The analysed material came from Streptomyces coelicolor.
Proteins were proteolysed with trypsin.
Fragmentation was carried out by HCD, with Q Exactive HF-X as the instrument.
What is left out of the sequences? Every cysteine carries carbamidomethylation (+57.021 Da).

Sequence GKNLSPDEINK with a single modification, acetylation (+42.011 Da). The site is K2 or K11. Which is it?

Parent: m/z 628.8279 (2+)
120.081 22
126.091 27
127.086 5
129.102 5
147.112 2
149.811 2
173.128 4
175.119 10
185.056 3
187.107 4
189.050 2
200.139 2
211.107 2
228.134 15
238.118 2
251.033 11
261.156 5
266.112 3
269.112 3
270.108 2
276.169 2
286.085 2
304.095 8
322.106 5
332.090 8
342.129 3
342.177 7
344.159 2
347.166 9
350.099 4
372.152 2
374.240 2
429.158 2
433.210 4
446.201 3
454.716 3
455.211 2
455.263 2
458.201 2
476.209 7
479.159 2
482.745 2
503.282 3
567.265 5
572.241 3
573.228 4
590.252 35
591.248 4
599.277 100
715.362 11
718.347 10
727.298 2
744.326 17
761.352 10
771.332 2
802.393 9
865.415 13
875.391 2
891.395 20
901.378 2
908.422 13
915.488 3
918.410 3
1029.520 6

K2, not K11, is consistent with b2 at 228.134, y6 at 715.362 and y7 at 802.393. With the modification at K2, the peptide reads GK(ac)NLSPDEINK.

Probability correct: 0.99
Assigned peaks: 126.091: immonium K(ac)-NH3 | 129.102: y1-H2O | 147.112: y1 | 200.139: a2 | 211.107: b2-NH3 | 228.134: b2 | 261.156: y2 | 342.177: b3 | 374.240: y3 | 433.210: b8-H2O^2 | 455.263: b4 | 503.282: y4 | 715.362: y6 | 802.393: y7 | 1029.520: y9